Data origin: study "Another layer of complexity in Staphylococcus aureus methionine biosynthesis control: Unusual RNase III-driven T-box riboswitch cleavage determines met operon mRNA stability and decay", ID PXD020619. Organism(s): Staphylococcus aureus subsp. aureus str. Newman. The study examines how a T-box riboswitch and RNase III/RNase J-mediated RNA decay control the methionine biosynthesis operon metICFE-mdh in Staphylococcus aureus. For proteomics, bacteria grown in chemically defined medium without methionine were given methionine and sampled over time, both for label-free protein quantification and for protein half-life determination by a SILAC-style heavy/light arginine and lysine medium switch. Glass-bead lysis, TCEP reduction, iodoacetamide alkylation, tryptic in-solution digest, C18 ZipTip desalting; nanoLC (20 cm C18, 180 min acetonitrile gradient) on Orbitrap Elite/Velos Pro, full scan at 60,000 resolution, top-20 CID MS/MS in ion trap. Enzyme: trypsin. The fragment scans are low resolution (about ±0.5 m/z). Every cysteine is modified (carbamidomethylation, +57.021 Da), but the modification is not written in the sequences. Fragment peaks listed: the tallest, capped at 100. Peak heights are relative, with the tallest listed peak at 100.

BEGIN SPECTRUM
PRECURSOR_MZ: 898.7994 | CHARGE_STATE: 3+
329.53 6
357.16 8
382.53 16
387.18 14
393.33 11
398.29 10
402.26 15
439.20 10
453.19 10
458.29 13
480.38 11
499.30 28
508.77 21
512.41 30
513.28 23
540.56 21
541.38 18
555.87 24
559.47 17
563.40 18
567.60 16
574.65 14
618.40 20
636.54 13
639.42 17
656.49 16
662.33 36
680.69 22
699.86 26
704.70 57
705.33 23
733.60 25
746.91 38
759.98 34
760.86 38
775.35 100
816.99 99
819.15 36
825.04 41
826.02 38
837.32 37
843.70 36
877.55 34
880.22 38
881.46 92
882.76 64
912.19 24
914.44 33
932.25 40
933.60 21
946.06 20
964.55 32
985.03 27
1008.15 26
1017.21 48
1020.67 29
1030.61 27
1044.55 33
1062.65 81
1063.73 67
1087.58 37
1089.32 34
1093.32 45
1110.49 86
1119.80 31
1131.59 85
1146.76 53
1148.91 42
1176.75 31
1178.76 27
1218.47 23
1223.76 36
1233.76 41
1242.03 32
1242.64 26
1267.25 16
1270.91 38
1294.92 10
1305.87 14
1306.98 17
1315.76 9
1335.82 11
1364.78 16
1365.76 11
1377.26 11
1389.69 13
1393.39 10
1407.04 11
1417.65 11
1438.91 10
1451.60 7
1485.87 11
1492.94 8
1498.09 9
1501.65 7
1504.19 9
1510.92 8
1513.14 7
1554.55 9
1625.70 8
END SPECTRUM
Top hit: K[+8.0142]FDLPIIEVIEGGNVEEAAYTGEGK[+8.0142] (99%)
Mods: a heavy SILAC label on K1 and a heavy SILAC label on K25
Chemical formula: C108[13C]12H188N24[15N]4O41
Intensity explained: 27%
Backbone bonds with an ion: 13 of 24
Measured neutral mass: 2693.376 Da
Stretches of unproven order: K1-L4, P5-E8, V9-I10, G12-V15, G22-E23
Labelled peaks:
* 398.29 = y4
* 499.30 = y5
* 512.41 = b4
* 662.33 = y6
* 705.33 = b6-NH3
* 733.60 = y7
* 759.98 = y15++
* 881.46 = b16++
* 933.60 = y9
* 946.06 = b17++
* 964.55 = b8
* 1008.15 = b19-H2O++
* 1017.21 = b19++
* 1062.65 = y10
* 1063.73 = y10 isotope
* 1148.91 = y22++ or b21++
* 1176.75 = b10
* 1242.03 = b23++
* 1270.91 = b24++
* 1305.87 = b11
* 1389.69 = y14
* 1501.65 = y15-NH3